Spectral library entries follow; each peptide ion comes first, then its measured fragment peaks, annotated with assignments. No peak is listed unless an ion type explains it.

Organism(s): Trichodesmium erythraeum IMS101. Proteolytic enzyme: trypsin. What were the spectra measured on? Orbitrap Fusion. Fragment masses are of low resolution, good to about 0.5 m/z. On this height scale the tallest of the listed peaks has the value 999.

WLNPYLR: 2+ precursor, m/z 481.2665
136.11|64 <Imm-Y>
158.12|28 <y1-17>
175.12|225 <y1>
271.16|106 <y2-17>
272.16|584 <a2>
283.17|91 <b2-17>
288.18|87 <y2>
300.17|91 <b2>
397.14|50 <b3-17>
414.14|42 <b3>
434.22|46 <y3-17>
451.24|89 <y3>
531.28|188 <y4-17>
532.29|58 <y4-17+i>
548.30|947 <y4>
645.31|213 <y5-17>
646.32|88 <y5-17+i>
662.32|999 <y5>
775.45|601 <y6>
776.40|313 <y6+i>
Posterior probability: 99%

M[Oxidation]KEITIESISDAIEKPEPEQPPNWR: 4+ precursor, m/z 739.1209
258.11|122 <b2-18>
335.16|190 <y5^2>
405.18|95 <b3>
475.24|130 <y3>
512.24|141 <y8^2>
518.28|167 <b4>
572.27|299 <y4>
573.33|92 <y4+i>
601.30|118 <b5-18 or b16^3>
619.27|215 <b5>
632.31|147 <b11^2>
652.31|98 <y5-17>
669.35|940 <y5>
670.31|401 <y5+i>
732.34|251 <b6>
733.33|137 <b6+i>
797.35|255 <y6>
798.38|143 <y6+i>
833.30|80 <a7>
845.89|103 <y14^2>
861.41|112 <b7>
903.91|92 <y15^2>
947.39|259 <y16^2>
948.42|276 <b8>
949.41|140 <b8+i>
1023.45|463 <y8>
1024.45|272 <y8+i>
1249.52|999 <y10>
1250.48|780 <y10+i>
1377.59|79 <y11>
Posterior probability: 99%

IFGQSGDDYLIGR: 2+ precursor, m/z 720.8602
136.07|64 <Imm-Y>
175.14|111 <y1>
215.14|55 <y2-17>
232.12|312 <y2>
233.16|828 <a2>
244.14|82 <b2-17>
261.20|256 <b2>
300.14|37 <b3-18>
318.14|70 <b3>
328.15|65 <y3-17>
345.19|234 <y3>
458.29|133 <y4>
459.26|43 <y4+i>
621.36|671 <y5>
622.35|188 <y5+i>
736.39|464 <y6>
737.33|174 <y6+i>
851.39|136 <y7>
852.44|78 <y7+i>
908.42|526 <y8>
909.40|185 <y8+i>
977.43|41 <y9-18>
995.40|916 <y9>
996.43|430 <y9+i>
1106.39|115 <y10-17>
1107.48|79 <y10-17+i>
1123.47|63 <y10>
1124.47|51 <y10+i>
1162.48|47 <y11-18>
1163.47|121 <y11-17>
1164.54|45 <y11-17+i>
1180.49|999 <y11>
1327.56|137 <y12>
1328.53|73 <y12+i>
Posterior probability: 99%

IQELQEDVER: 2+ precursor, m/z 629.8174
175.10|141 <y1>
214.21|26 <a2>
225.08|182 <b2-17>
242.18|330 <b2>
304.11|54 <y2>
353.17|54 <b3-18>
354.18|70 <b3-17>
371.15|199 <b3>
372.18|31 <b3+i>
403.25|280 <y3>
404.23|43 <y3+i>
484.27|20 <b4>
501.27|20 <y4-17>
518.21|243 <y4>
519.17|43 <y4+i>
564.24|186 <y9-18^2>
612.26|35 <b5>
647.24|286 <y5>
648.25|75 <y5+i>
757.31|90 <y6-18>
758.30|173 <y6-17>
759.30|48 <y6-17+i>
775.31|471 <y6>
870.43|22 <y7-18>
888.41|502 <y7>
889.38|205 <y7+i>
999.41|130 <y8-18>
1017.43|999 <y8>
1127.47|41 <y9-18>
1128.49|173 <y9-17>
1145.48|79 <y9>
1146.44|41 <y9+i>
Posterior probability: 99%